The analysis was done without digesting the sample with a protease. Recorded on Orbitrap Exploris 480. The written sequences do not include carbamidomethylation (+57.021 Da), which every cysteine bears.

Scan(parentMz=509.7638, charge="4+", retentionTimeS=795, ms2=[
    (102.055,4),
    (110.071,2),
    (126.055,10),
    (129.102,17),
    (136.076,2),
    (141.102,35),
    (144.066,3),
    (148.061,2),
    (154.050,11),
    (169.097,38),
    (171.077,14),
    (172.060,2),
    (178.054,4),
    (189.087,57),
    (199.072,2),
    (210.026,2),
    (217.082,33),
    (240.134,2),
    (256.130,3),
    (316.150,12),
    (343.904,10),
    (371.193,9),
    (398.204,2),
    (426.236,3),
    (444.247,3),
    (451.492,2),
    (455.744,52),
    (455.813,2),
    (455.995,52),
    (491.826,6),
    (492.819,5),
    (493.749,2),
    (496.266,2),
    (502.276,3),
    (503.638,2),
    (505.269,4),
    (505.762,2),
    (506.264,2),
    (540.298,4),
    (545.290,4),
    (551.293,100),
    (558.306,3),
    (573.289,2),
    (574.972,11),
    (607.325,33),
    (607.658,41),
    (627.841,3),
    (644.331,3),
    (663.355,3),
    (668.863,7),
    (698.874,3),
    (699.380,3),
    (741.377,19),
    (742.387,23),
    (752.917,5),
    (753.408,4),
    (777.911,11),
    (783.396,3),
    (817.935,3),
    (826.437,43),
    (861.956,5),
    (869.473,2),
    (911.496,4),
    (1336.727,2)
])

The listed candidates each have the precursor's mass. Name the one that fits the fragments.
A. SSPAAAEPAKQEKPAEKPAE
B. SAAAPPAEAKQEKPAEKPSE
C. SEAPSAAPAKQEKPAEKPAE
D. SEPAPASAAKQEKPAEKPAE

Choose D, SEPAPASAAKQEKPAEKPAE.

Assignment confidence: confident, 99%
Ion assignments: 148.061 is y1 | 316.150 is y3 | 444.247 is y4 | 573.289 is y5 | 644.331 is y6 | 741.377 is y7 | 371.193 is y7++ | 869.473 is y8 | 627.841 is y11++ | 663.355 is y12++ | 698.874 is y13++ | 742.387 is y14++ | 777.911 is y15++ | 826.437 is y16++ | 551.293 is y16+++ | 861.956 is y17++ | 574.972 is y17+++ | 607.325 is y18+++ | 455.744 is y18++++ | 217.082 is b2 | 426.236 is y4-H2O | 199.072 is b2-H2O | 189.087 is a2 | 141.102 is int(PA-CO) | 169.097 is int(PA) | 240.134 is int(APA) | 256.130 is int(PAS) | 398.204 is int(PASAA) | 102.055 is E immonium | 455.995 is y18++++ isotope | 607.658 is y18+++ isotope | 699.380 is y13++ isotope